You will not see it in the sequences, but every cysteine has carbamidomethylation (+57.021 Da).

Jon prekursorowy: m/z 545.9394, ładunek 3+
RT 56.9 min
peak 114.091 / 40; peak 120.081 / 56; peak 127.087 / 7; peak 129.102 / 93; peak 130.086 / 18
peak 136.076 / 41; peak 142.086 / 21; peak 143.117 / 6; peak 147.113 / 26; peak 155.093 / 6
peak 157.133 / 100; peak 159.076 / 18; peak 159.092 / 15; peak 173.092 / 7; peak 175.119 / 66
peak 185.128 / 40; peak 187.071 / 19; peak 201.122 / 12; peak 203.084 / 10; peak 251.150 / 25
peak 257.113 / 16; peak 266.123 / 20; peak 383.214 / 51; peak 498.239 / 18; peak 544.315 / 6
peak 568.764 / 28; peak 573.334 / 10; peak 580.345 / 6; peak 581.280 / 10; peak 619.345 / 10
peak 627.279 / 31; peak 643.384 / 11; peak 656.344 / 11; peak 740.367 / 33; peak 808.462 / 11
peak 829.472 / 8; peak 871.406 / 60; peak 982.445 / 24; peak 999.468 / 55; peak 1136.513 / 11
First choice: ALAMLHQMIEDAHR (99%)
Modified residues: none
Molecular formula: C69H114N22O20S2
Theoretical neutral mass: 1634.8021 Da
Backbone bonds with an ion: 9 of 13
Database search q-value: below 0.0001
Precursor neutral mass: 1634.796 Da
Identified fragments: 157.133 [a2]; 175.119 [y1]; 871.406 [y7]; 999.468 [y8]; 383.214 [y3]; 185.128 [b2]; 740.367 [y6]; 627.279 [y5]; 568.764 [y9^2]; 251.150 [internal LH]; 982.445 [y8-NH3]; 266.123 [internal HQ]; 187.071 [internal DA]; 498.239 [y4]; 159.076 [internal DA-CO]; 1136.513 [y9]; 203.084 [internal AM]

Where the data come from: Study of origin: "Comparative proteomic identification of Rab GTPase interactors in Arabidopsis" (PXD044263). The analysed material came from Arabidopsis thaliana. Conditions of this sample: strain: Col-0; material: roots; treatment: naphthyl acetic acid; dose: 5 µM; time: 3 days after treatment (17 days growth); medium: 0.3x Murashige and Skoog, 1% sucrose, liquid; extract: anti-GFP co-immunoprecipitation of crosslinked microsomes. The digesting enzyme was trypsin. The data come from Q Exactive.